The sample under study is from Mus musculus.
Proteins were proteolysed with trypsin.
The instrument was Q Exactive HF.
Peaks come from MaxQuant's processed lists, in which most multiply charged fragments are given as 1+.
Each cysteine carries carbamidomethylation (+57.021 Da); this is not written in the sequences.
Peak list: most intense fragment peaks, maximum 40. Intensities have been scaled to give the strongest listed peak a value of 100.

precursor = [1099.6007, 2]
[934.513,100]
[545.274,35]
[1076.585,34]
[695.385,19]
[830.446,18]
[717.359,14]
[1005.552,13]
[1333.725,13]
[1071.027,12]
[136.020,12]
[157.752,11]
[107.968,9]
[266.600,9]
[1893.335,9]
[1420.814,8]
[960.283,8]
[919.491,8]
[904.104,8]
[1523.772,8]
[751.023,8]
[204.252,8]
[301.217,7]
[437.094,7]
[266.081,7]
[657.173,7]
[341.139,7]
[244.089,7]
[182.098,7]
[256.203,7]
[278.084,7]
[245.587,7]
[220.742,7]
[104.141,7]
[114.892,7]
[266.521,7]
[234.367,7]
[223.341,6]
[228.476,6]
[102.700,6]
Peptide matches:
  QPPASVATLASVAAPAAPPASAPR (prob. 0.60)
Explained peaks:
[934.513,100] (y10)
[545.274,35] (?)
[1076.585,34] (y12)
[695.385,19] (y7)
[830.446,18] (?)
[717.359,14] (?)
[1005.552,13] (y11)
[1333.725,13] (y15)
[1071.027,12] (?)
[136.020,12] (?)
[157.752,11] (?)
[107.968,9] (?)
[266.600,9] (?)
[1893.335,9] (?)
[1420.814,8] (?)
[960.283,8] (?)
[919.491,8] (b10-NH3)
[904.104,8] (?)
[1523.772,8] (?)
[751.023,8] (?)
[204.252,8] (?)
[301.217,7] (?)
[437.094,7] (?)
[266.081,7] (?)
[657.173,7] (?)
[341.139,7] (?)
[244.089,7] (?)
[182.098,7] (?)
[256.203,7] (?)
[278.084,7] (?)
[245.587,7] (?)
[220.742,7] (?)
[104.141,7] (?)
[114.892,7] (?)
[266.521,7] (?)
[234.367,7] (?)
[223.341,6] (?)
[228.476,6] (?)
[102.700,6] (?)